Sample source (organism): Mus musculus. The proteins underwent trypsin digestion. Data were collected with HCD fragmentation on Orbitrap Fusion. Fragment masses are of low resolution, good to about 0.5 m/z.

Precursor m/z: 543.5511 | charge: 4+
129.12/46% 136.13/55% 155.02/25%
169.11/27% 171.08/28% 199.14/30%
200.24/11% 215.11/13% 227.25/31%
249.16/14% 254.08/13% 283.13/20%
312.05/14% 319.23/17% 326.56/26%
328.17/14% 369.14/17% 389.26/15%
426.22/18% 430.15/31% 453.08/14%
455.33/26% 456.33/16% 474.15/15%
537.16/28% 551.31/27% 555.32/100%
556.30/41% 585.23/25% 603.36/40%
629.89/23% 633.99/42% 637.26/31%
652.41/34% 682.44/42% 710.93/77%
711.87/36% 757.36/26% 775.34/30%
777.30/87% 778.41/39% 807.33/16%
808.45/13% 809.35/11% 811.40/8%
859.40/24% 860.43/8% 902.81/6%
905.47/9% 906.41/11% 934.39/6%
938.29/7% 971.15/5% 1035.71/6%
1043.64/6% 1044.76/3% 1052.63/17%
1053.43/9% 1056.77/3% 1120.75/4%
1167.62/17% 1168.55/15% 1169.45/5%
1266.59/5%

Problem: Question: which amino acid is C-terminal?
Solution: That is lysine (K).

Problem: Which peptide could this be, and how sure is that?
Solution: {"KVVVEPVGPVDFQPETFRK": 0.99}

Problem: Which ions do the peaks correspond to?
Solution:
129.12 y1-H2O
326.56 b6++
389.26 y6++
426.22 b4
453.08 b9++ or y7++
455.33 y11+++
551.31 y4
555.32 b5
556.30 b5 13C
633.99 y10++ or b12++
652.41 b6
682.44 y11++
710.93 y12++
777.30 y6
778.41 y6 13C
811.40 b15++
905.47 y7 or b9
1052.63 y8
1167.62 y9
1168.55 y9 13C

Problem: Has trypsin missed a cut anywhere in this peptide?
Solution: 2 missed, following K1 and R18.

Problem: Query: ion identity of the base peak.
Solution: At m/z 555.32: b5, corresponding to the first 5 residues (KVVVE), charge 1+.